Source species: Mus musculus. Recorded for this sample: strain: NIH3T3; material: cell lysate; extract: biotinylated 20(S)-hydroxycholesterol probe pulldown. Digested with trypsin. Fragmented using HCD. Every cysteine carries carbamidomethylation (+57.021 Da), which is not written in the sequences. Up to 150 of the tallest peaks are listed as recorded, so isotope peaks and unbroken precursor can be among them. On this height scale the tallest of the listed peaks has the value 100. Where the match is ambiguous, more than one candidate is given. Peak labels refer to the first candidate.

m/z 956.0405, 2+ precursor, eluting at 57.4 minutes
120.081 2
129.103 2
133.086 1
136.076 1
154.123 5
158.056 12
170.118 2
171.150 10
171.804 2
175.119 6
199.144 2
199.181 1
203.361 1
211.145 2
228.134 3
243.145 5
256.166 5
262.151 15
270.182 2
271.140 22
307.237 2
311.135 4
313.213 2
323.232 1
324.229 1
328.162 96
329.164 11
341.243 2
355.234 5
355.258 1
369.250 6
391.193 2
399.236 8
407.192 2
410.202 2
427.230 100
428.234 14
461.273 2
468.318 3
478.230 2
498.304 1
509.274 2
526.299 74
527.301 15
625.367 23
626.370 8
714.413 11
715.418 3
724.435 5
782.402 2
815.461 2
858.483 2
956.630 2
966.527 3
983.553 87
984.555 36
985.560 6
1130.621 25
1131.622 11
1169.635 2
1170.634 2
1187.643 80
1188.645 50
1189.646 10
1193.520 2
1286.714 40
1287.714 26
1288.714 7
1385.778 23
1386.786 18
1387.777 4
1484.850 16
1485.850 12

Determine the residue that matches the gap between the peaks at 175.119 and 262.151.
With a residue mass of 87.032, serine (S) matches the gap of 87.032.

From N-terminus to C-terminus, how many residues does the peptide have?
18 amino acid residues.

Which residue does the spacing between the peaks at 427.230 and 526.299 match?
Delta = 99.069; match: valine (V) (residue mass 99.068).

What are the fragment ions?
175.119 [y1 +R] | 262.151 [y2 +S] | 391.193 [y3 +E] | 714.413 [y6 +PII] | 815.461 [y7 +T] | 983.553 [y9 +PA] | 1130.621 [y10 +F] | 1187.643 [y11 +G] | 1286.714 [y12 +V] | 1385.778 [y13 +V] | 1484.850 [y14 +V] | 158.056 [b1 +(carb)-N] | 271.140 [b2 +I] | 328.162 [b3 +G] | 427.230 [b4 +V] | 526.299 [b5 +V] | 625.367 [b6 +V] | 724.435 [b7 +V] | 966.527 [y9-NH3] | 1169.635 [y11-H2O] | 311.135 [b3-NH3] | 410.202 [b4-NH3] | 509.274 [b5-NH3] | 243.145 [a2] | 399.236 [a4] | 498.304 [a5] | 171.150 [internal VV-CO] | 199.144 [internal VV] | 211.145 [internal PI] | 256.166 [internal GVV] | 270.182 [internal IGV] | 324.229 [internal PII] | 355.234 [internal GVVV] | 369.250 [internal IGVV] | 120.081 [imm F] | 329.164 [b3 iso1] | 428.234 [b4 iso1] | 527.301 [b5 iso1] | 626.370 [b6 iso1] | 715.418 [y6 iso1] | 984.555 [y9 iso1] | 985.560 [y9 iso2] | 1131.622 [y10 iso1] | 1170.634 [y11-H2O iso1] | 1188.645 [y11 iso1] | 1189.646 [y11 iso2] | 1287.714 [y12 iso1] | 1288.714 [y12 iso2] | 1386.786 [y13 iso1] | 1485.850 [y14 iso1]

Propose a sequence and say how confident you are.
(carb)-NIGVVVVGFPATPIIESR
Confidence in the match: high, 90%

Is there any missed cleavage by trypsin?
None.